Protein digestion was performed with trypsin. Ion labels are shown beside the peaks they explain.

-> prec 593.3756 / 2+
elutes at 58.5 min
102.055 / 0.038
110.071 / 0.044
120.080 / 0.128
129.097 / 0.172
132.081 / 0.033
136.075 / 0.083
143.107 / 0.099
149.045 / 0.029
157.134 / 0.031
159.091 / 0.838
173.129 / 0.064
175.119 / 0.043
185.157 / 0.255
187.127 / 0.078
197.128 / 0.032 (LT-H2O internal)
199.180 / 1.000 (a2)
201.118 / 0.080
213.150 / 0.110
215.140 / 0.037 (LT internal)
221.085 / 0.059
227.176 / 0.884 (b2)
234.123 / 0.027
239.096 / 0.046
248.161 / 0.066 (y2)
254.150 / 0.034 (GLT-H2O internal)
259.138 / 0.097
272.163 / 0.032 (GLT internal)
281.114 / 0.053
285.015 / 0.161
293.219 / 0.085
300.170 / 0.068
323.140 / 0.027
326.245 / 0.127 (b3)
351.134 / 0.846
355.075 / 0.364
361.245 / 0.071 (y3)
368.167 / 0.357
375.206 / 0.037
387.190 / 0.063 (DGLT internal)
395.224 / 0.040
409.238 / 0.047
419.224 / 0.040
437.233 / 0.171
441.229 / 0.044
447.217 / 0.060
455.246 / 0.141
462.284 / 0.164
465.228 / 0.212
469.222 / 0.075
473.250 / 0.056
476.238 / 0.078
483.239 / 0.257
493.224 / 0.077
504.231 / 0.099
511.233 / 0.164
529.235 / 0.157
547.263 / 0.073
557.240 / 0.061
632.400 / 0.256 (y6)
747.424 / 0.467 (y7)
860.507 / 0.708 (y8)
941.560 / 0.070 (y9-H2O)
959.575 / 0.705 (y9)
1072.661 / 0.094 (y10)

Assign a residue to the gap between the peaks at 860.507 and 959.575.
Observed difference: 99.068. Matching residue: valine (V). Residue mass: 99.068.

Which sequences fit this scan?
LLVLDGLTLTK
Confidence in the match: almost certain

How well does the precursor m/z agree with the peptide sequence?
Theoretical m/z = 593.3763, thus error = -1.2 ppm.